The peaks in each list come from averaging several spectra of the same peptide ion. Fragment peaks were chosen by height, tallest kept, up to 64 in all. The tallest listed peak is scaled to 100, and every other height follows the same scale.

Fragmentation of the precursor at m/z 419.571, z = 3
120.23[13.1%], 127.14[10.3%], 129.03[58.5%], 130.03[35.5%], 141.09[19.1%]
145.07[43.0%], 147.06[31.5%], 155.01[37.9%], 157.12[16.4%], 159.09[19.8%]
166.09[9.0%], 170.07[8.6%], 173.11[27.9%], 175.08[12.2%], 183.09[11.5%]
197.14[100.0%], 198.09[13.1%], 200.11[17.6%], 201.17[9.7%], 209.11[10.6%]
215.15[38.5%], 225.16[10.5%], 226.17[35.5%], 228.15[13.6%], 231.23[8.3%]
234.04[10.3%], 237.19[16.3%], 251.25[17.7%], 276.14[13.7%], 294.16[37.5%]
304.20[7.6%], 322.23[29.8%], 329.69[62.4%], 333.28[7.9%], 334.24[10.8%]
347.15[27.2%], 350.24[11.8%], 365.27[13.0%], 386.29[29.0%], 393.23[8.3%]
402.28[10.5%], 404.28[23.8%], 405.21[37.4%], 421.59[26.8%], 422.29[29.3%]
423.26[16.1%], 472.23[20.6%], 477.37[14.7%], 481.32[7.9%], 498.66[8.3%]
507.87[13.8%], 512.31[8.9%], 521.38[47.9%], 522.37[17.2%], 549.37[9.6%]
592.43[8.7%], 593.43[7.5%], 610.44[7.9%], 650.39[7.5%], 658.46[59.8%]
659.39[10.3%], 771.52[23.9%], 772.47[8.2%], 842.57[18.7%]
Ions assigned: 147.06 y1 | 294.16 y2 | 422.29 y3 | 521.38 y4 | 658.46 y5 | 329.69 y5++ | 771.52 y6 | 386.29 y6++ | 842.57 y7 | 472.23 y8++ | 507.87 y9++ | 404.28 y3-H2O | 225.16 b2-H2O | 215.15 a2 | 120.23 immonium F | 522.37 y4 isotope | 659.39 y5 isotope | 772.47 y6 isotope
Possible peptides:
#1 ELATALHVQFK (99%)
Mods: none; Theoretical neutral mass: 1255.6925 Da; Bond coverage: 9 of 10

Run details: The sample is from Zea mays. Dissociation method: HCD. The fragment scans are low resolution (about ±0.5 m/z).